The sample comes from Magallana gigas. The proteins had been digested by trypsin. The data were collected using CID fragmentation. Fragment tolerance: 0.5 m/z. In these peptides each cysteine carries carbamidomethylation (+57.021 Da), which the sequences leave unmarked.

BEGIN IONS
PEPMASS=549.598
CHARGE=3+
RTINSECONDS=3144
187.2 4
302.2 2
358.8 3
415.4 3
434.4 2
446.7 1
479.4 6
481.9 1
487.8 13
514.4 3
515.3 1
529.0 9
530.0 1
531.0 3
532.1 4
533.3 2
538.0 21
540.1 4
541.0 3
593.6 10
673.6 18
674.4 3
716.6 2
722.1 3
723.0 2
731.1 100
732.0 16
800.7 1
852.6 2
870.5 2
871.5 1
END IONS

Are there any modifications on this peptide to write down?
None to report.

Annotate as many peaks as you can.
187.2 b(2)
302.2 b(3)
358.8 y(6) 2+
415.4 y(7) 2+
479.4 y(8) 2+
487.8 y(12) 3+
529.0 y(9) 2+
531.0 y(13) 3+
593.6 y(10) 2+
673.6 y(11) 2+
722.1 y(12)-H2O 2+
731.1 y(12) 2+

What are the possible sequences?
GEDCEVQIGENKLR 0.99